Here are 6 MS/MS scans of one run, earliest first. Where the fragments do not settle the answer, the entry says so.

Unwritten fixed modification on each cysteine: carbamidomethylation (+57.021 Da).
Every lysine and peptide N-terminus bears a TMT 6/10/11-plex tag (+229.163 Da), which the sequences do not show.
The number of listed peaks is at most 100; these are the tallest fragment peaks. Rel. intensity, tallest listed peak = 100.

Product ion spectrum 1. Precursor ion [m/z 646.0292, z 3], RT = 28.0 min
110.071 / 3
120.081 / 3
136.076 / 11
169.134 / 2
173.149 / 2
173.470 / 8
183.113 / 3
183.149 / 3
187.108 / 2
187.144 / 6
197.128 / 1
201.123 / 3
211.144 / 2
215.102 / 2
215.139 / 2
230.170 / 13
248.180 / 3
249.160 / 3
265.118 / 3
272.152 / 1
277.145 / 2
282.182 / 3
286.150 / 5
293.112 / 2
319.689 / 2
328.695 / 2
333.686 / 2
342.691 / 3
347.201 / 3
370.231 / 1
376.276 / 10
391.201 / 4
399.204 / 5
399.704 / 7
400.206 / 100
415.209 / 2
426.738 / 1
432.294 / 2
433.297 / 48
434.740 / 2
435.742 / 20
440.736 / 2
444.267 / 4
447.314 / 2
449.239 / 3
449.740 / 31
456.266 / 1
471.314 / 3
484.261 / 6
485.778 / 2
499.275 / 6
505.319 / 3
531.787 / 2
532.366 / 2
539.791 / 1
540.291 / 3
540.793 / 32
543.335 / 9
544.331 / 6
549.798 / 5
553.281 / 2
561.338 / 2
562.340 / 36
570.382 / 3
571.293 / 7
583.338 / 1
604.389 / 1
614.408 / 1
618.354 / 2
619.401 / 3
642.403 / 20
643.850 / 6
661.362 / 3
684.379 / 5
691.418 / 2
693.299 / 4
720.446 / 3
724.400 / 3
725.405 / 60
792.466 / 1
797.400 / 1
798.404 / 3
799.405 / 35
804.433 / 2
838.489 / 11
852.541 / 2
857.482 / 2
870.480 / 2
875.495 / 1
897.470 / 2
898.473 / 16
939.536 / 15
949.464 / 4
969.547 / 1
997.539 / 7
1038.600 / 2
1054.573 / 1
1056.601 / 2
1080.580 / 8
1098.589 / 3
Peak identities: 376.28 (y1 +K) | 433.30 (y2 +G) | 562.34 (y3 +E) | 725.41 (y4 +Y) | 838.49 (y5 +I) | 939.54 (y6 +T) | 1038.60 (y7 +V) | 797.40 (b5) | 399.20 (b5^2) | 544.33 (y3-H2O) | 539.79 (b8-H2O^2) | 110.07 (imm. H) | 136.08 (imm. Y) | 230.17 (intact tag) | 399.70 (b5^2 M+1) | 400.21 (b5^2 M+2) | 540.29 (b8-H2O^2 M+1) | 540.79 (b8-H2O^2 M+2) | 798.40 (b5 M+1) | 799.41 (b5 M+2)
Top hit: N[Deamidated]HSLDVVTIYEGK isolated at M+2 (0.90)
Intensity explained: 57%
Cleavages seen: 8 of 12
Species: Chaetomium thermophilum
Order not shown by the fragments: N1-D5

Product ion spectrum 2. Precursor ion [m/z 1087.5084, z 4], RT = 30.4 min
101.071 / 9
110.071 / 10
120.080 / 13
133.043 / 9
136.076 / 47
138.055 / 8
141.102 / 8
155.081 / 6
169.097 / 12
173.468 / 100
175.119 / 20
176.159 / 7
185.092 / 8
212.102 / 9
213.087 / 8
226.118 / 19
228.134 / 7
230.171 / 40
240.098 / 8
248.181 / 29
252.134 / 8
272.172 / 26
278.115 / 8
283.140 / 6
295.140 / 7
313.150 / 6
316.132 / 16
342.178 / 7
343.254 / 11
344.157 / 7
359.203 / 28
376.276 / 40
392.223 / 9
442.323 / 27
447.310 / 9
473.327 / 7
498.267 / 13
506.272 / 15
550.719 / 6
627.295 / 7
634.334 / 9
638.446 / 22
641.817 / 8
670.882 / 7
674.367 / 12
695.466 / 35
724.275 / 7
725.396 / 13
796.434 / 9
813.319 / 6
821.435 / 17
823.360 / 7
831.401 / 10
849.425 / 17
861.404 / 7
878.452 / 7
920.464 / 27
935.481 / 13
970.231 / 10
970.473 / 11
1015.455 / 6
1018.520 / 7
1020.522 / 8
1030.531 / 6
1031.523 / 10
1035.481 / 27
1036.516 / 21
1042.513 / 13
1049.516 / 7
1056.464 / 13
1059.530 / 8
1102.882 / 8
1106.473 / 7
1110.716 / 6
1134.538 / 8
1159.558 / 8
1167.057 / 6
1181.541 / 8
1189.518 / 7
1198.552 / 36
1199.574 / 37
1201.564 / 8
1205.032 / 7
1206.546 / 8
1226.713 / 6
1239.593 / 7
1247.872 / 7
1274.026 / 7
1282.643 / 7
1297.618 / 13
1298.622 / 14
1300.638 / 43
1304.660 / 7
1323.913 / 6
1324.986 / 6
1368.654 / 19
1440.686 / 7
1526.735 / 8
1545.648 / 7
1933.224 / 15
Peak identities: 175.12 (y1 +R) | 359.20 (y3 +PS) | 506.27 (y4 +F) | 634.33 (y5 +Q) | 849.43 (y7 +SQ) | 920.46 (y8 +A) | 1035.48 (y9 +D) | 1198.55 (y10 +Y) | 1297.62 (y11 +V) | 1368.65 (y12 +A) | 1526.74 (y14 +SA) | 674.37 (b4) | 821.44 (b5 +F) | 878.45 (b6 +G) | 935.48 (b7 +G) | 1036.52 (b8 +T) | 1199.57 (b9 +Y) | 1300.64 (b10 +T) | 342.18 (y3-NH3) | 831.40 (y7-H2O) | 1181.54 (y10-NH3) | 1018.52 (b8-H2O) | 1282.64 (b10-H2O) | 212.10 (internal GGP) | 283.14 (internal GPQ) | 295.14 (internal PQS-H2O) | 313.15 (internal PQS) | 316.13 (internal PAM[Oxidation]) | 344.16 (internal SQQ) | 101.07 (imm. Q) | 120.08 (imm. F) | 136.08 (imm. Y) | 230.17 (intact tag) | 1298.62 (y11 M+1)
Top hit: QTQSFGGTYTPAM[Oxidation]MYN[Deamidated]VQQTGGPQSAAVYDASQQFPSR isolated at M+1 (0.70) or QTQSFGGTYTPAM[Oxidation]MYNVQ[Deamidated]QTGGPQSAAVYDASQQFPSR isolated at M+1 (0.15)
Species: Chaetomium thermophilum

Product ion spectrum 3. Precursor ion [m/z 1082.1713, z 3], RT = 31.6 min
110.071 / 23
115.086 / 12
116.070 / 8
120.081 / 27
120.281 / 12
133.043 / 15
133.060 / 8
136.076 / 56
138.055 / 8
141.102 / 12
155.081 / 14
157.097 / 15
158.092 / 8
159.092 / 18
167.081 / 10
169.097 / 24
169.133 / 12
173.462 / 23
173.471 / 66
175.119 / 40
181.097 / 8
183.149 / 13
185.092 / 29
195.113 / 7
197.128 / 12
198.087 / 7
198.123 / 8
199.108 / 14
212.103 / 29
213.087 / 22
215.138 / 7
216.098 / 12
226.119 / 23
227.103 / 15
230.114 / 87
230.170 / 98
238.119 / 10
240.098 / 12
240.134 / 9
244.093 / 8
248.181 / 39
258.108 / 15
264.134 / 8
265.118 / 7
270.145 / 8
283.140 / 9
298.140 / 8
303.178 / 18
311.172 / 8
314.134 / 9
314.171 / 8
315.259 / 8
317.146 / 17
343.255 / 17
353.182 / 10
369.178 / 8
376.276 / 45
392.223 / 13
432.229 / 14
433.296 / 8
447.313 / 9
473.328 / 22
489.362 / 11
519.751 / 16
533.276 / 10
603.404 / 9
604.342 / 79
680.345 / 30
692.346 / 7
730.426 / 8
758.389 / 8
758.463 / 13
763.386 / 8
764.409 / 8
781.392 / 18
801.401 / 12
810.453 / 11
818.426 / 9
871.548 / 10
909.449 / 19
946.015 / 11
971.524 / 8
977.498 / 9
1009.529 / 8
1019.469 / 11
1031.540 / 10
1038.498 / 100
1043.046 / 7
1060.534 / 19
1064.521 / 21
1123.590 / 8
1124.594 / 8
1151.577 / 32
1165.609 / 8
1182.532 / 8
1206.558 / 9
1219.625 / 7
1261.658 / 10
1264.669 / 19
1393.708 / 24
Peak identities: 133.06 (y1 +N) | 230.11 (y2 +P) | 317.15 (y3 +S) | 432.23 (b2 +SD) | 533.28 (b3 +T) | 680.35 (b4 +F) | 781.39 (b5 +T) | 909.45 (b6 +Q) | 1038.50 (b7 +E) | 1151.58 (b8 +I) | 1264.67 (b9 +I) | 1393.71 (b10 +E) | 212.10 (y2-H2O) | 213.09 (y2-NH3) | 763.39 (b5-H2O) | 1123.59 (a8) | 198.09 (internal SAG-H2O) | 216.10 (internal SAG) | 353.18 (internal PPSA) | 120.08 (imm. F) | 133.04 (imm. C(cam)) | 136.08 (imm. Y) | 230.17 (intact tag) | 1124.59 (a8 M+1)
Top hit: SDTFTQEIIEPPSAGGYSQQDSSCLSPN (0.90)
Intensity explained: 38%
Cleavages seen: 12 of 27
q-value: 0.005
Species: Chaetomium thermophilum
Order not shown by the fragments: S1-D2, P11-L25

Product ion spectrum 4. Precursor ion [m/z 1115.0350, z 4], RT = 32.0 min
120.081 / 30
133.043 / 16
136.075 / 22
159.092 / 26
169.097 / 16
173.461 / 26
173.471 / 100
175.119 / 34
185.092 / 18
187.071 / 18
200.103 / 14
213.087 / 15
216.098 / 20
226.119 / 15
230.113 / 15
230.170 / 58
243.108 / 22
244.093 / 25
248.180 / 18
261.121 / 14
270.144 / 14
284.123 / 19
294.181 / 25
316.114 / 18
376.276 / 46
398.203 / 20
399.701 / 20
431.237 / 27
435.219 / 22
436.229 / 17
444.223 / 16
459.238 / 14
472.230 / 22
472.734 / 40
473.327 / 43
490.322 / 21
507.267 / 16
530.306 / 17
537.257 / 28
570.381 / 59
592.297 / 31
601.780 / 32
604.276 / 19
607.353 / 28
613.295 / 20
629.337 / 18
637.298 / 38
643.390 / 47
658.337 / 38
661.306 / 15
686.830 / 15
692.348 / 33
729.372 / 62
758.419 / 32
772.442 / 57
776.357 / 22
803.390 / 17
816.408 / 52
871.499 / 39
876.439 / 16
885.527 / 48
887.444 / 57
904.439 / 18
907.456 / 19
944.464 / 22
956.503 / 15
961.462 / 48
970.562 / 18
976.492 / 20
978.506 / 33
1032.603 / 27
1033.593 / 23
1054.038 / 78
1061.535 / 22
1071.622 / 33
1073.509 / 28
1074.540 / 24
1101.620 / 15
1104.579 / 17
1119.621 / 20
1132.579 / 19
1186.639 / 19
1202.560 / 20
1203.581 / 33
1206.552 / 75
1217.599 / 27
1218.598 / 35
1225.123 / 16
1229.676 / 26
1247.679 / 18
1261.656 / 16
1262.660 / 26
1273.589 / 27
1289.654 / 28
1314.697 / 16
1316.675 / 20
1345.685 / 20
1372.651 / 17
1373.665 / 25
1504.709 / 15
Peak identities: 175.12 (y1 +R) | 431.24 (y3 +QQ) | 530.31 (y4 +V) | 643.39 (y5 +I) | 758.42 (y6 +D) | 871.50 (y7 +L) | 970.56 (y8 +V) | 1071.62 (y9 +T) | 1186.64 (y10 +D) | 1314.70 (y11 +Q) | 907.46 (y16^2) | 1054.04 (y19^2 +PPV) | 459.24 (b2 +ND) | 658.34 (b4 +AQ) | 729.37 (b5 +A) | 816.41 (b6 +S) | 887.44 (b7 +A) | 944.46 (b8 +G) | 1073.51 (b9 +E) | 1202.56 (b10 +E) | 1273.59 (b11 +A) | 1372.65 (b12 +V) | 216.10 (internal SAG) | 230.11 (internal ASA) | 270.14 (internal PAT) | 284.12 (internal PDA) | 294.18 (internal PPV) | 316.11 (internal GEE) | 398.20 (internal PATQ) | 613.30 (internal PATQSQ) | 136.08 (imm. Y) | 230.17 (intact tag) | 1373.67 (b12 M+1)
Top hit: NDAQASAGEEAVMAPATQSQYPPVPDATDQDTVLDIVQQR isolated at M+1 (0.45) or NDAQASAGEEAVMAPATQ[Deamidated]SQYPPVPDATDQDTVLDIVQQR (0.30) or NDAQASAGEEAVMAPATQSQ[Deamidated]YPPVPDATDQDTVLDIVQQR (0.25)
A deamidated peptide is hard to tell from a heavier isotope of the unmodified one.
Species: Chaetomium thermophilum

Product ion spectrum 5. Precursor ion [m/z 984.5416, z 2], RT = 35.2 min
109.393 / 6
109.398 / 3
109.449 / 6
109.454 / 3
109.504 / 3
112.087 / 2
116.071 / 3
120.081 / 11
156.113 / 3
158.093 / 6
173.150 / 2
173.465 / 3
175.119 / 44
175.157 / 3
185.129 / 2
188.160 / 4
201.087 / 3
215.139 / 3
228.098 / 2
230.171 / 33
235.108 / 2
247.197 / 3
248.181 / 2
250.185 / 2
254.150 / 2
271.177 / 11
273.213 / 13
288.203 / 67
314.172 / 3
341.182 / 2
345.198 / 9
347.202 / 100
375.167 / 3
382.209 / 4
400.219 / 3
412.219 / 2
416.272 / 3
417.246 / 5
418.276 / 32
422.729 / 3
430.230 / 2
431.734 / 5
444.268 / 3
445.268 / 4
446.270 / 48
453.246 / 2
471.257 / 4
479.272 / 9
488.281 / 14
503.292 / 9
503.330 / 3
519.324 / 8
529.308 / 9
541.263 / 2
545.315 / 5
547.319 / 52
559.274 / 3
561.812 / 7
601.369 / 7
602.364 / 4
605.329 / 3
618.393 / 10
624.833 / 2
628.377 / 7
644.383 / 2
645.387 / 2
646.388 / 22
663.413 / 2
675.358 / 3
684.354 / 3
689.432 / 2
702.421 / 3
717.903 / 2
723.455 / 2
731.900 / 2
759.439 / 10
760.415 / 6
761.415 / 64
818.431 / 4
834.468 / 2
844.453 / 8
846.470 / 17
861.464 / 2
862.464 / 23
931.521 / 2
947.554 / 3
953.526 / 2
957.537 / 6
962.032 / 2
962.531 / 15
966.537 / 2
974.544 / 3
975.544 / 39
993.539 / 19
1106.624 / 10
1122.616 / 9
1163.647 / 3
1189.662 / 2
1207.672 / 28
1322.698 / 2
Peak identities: 175.12 (y1 +R) | 288.20 (y2 +I) | 417.25 (y3 +E) | 488.28 (y4 +A) | 601.37 (y5 +L) | 702.42 (y6 +T) | 759.44 (y7 +G) | 846.47 (y8 +S) | 993.54 (y9 +F) | 1106.62 (y10 +L) | 1207.67 (y11 +T) | 1322.70 (y12 +D) | 345.20 (b1 +N[Deamidated]) | 444.27 (b2 +V) | 545.32 (b3 +T) | 644.38 (b4 +V) | 158.09 (y1-NH3) | 271.18 (y2-NH3) | 400.22 (y3-NH3) | 471.26 (y4-NH3) | 1189.66 (y11-H2O) | 416.27 (a2) | 974.54 (prec-H2O^2) | 314.17 (internal LAE) | 112.09 (imm. R-NH3) | 120.08 (imm. F) | 230.17 (intact tag) | 645.39 (b4 M+1) | 646.39 (b4 M+2)
Top hit: N[Deamidated]VTVDTLFSGTLAEIR isolated at M+2 (0.90)
Intensity explained: 36%
Cleavages seen: 15 of 15
Species: Chaetomium thermophilum
Order not shown by the fragments: none

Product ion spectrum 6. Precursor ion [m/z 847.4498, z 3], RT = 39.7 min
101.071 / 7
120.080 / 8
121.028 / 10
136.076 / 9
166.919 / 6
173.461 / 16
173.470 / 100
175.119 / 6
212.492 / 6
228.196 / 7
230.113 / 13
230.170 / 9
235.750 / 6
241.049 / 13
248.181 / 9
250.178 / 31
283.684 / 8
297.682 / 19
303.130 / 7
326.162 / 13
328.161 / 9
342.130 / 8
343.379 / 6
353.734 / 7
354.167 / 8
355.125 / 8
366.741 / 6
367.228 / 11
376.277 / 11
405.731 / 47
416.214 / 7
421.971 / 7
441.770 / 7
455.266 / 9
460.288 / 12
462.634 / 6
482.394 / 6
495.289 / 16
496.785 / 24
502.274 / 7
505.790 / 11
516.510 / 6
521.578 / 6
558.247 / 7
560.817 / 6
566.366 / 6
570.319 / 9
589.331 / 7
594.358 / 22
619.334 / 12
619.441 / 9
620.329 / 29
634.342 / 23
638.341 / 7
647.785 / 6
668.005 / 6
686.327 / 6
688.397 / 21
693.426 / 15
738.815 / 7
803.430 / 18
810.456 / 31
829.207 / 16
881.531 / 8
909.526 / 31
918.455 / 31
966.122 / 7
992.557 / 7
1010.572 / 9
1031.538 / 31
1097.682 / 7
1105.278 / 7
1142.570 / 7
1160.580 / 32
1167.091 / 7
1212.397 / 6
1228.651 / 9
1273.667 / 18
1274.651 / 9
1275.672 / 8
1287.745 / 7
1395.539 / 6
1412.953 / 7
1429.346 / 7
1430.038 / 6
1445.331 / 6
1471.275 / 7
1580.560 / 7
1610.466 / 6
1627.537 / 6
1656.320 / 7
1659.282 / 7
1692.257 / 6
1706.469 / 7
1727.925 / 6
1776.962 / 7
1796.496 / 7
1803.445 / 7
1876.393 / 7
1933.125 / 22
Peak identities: 175.12 (y1 +R) | 460.29 (y4 +ALT) | 589.33 (y5 +E) | 688.40 (y6 +V) | 803.43 (y7 +D) | 918.46 (y8 +D) | 1031.54 (y9 +I) | 1160.58 (y10 +E) | 1273.67 (y11 +I) | 367.23 (b1 +H) | 495.29 (b2 +Q) | 594.36 (b3 +V) | 297.68 (b3^2) | 693.43 (b4 +V) | 810.46 (b12^2) | 1142.57 (y10-H2O) | 566.37 (a3) | 101.07 (imm. Q) | 230.17 (intact tag)
Top hit: HQVVNVTQEIEIDDVEALTR isolated at M+3 (0.45) or HQVVN[Deamidated]VTQEIEIDDVEALTR isolated at M+2 (0.35) or HQVVNVTQ[Deamidated]EIEIDDVEALTR isolated at M+2 (0.15)
A deamidated peptide is hard to tell from a heavier isotope of the unmodified one.
Species: Chaetomium thermophilum

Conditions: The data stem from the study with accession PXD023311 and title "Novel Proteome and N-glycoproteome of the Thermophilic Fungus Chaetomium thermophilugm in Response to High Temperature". The sample was obtained from Thermochaetoides thermophila. Sample details: strain: CGMCC 3.17990; material: mycelium; medium: CCM medium; time: 3 days growth; temperature: 30, 50 and 55 °C mixed in one TMT set; fraction: 2. The digestion used trypsin. Instrument: Q Exactive Plus; fragmentation: HCD.